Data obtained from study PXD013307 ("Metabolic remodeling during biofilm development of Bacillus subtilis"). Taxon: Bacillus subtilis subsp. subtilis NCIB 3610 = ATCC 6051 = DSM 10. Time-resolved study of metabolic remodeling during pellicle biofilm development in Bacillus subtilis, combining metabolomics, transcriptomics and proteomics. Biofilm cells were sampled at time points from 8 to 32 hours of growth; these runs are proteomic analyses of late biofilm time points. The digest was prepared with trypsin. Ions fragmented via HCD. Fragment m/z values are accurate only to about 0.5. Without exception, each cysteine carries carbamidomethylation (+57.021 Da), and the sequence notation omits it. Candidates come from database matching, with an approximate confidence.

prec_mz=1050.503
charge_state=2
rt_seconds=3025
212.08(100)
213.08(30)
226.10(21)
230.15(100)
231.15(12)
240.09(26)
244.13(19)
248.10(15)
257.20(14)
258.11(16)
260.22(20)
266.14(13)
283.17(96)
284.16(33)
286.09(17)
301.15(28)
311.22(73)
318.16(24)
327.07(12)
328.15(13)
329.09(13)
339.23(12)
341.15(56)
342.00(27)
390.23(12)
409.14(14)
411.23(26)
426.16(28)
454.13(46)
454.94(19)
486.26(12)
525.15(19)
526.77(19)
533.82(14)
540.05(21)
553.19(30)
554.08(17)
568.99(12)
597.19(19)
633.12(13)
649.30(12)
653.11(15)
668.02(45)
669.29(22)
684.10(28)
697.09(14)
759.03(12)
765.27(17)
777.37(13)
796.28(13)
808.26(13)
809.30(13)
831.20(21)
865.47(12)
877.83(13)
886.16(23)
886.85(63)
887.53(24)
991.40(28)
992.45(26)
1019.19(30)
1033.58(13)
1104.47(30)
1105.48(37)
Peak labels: y2 +TK = 248.10 | y3 +Y = 411.23 | y5 +GE = 597.19 | y8 +CFS = 991.40 | y9 +L = 1104.47 | y16++ = 886.85 | b3 +AGT = 230.15 | b4 +V = 329.09 | b5 +P = 426.16 | b8 +AGD = 669.29 | b3-H2O = 212.08 | b4-H2O = 311.22 | a4 = 301.15
Candidates, best first:
1. AGTVPAGDLVDLCFSGEYTK: secure
Modifications: only the fixed ones | Chemical formula: C92H142N22O32S | Calculated monoisotopic mass: 2098.9881 Da | Share of listed intensity explained: 33% | Protein's organism: Bacillus subtilis | Observed mass: 2098.991 Da